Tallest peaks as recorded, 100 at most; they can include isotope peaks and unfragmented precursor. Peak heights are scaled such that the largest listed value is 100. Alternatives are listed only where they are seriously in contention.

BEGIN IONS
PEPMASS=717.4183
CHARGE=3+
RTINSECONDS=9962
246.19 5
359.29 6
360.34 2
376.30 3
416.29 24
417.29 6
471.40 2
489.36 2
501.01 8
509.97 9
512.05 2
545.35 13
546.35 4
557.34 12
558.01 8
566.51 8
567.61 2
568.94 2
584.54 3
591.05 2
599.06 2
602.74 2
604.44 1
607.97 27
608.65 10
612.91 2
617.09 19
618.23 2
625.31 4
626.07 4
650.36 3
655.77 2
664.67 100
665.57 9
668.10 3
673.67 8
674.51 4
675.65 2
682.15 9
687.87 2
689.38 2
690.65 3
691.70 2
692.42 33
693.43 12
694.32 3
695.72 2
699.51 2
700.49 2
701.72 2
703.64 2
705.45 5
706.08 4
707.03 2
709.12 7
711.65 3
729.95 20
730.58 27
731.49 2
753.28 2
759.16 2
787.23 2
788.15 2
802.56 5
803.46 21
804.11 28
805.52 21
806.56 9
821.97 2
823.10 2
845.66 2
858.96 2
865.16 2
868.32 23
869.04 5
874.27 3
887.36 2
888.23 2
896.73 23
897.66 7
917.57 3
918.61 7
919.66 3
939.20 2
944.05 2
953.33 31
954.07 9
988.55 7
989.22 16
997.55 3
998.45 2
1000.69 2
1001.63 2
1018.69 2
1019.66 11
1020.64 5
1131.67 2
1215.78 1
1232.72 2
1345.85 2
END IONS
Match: [TMT6plex]-AAVIFADTLTLLFEGIAR, 99%
Modifications: a TMT 6/10/11-plex tag on the N-terminus; Calculated monoisotopic mass: 2149.2350 Da; Error: -0.9 ppm; Explained intensity: 62%; Bonds covered: 12 of 17; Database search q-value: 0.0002; Protein's organism: Homo sapiens; Order not fixed by the main ion series: A1-I4, F5-A6, A17-R18
Ion assignments: 246.19 = y2, 359.29 = y3, 416.29 = y4, 545.35 = y5, 692.42 = y6, 805.52 = y7, 918.61 = y8, 1019.66 = y9, 584.54 = b4, 802.56 = b6, 917.57 = b7, 509.97 = b8++, 1131.67 = b9, 1232.72 = b10, 617.09 = b10++, 1345.85 = b11, 729.95 = b12++, 803.46 = b13++, 868.32 = b14++, 896.73 = b15++, 953.33 = b16++, 557.34 = b9-H2O++, 607.97 = b10-H2O++, 664.67 = b11-H2O++, 360.34 = y3 isotope, 417.29 = y4 isotope, 546.35 = y5 isotope, 693.43 = y6 isotope, 806.56 = y7 isotope, 919.66 = y8 isotope, 1020.64 = y9 isotope

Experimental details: The sample was taken from Homo sapiens. Peptides were generated by digestion with trypsin. The instrument in this experiment was Orbitrap Fusion Lumos; ions were fragmented by CID. Low-resolution MS/MS; allow 0.5 m/z on fragment masses.